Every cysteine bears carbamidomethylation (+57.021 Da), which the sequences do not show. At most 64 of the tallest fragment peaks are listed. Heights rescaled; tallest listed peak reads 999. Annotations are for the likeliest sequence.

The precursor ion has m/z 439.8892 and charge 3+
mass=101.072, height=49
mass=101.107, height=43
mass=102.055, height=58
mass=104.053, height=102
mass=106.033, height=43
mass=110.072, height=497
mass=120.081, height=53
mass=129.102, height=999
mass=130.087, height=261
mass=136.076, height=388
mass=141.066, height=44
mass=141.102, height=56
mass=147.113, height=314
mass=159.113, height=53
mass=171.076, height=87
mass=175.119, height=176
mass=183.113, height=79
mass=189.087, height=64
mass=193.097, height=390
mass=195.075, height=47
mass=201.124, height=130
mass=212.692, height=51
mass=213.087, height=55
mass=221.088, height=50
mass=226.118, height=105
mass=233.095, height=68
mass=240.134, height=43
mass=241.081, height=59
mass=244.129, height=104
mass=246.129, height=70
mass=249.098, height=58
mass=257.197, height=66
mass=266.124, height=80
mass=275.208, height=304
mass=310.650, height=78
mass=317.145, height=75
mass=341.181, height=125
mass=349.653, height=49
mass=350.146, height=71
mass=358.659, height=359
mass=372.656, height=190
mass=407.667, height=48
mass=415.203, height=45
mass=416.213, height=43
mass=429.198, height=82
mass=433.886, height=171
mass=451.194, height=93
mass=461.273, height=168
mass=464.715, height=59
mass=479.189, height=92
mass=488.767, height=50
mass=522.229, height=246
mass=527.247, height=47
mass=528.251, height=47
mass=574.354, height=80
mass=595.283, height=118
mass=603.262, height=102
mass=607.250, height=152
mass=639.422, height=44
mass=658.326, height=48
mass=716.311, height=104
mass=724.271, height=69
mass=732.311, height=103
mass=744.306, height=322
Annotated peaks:
147.113 y1
275.208 y2
461.273 y4
574.354 y5
488.767 y8++
241.081 b2
479.189 b4
607.250 b5
744.306 b6
372.656 b6++
429.198 b7++
464.715 b8++
522.229 b9++
129.102 y1-H2O
130.087 y1-NH3
257.197 y2-H2O
213.087 a2
451.194 a4
716.311 a6
433.886 precursor-H2O+++
101.072 immonium Q
101.107 immonium K
102.055 immonium E
110.072 immonium H
Peptide matches:
#1 [Gln->pyro-Glu]-QETHQHLADKK | 0.99
Modified residues: cyclisation to pyroglutamate on the N-terminus
Formula: C56H88N18O19
Calculated mass: 1316.6473 Da
Share of listed intensity explained: 54%
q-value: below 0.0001
From protein: Small ribosomal subunit protein uS5m (Mrps5, Q99N87)
Protein positions: 358-368
Observed mass: 1316.646 Da
Order not shown by the fragments: Q1-E2

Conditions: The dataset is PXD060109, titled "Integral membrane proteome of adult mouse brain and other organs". The sample is from Mus musculus. Proteins were cut into peptides with trypsin.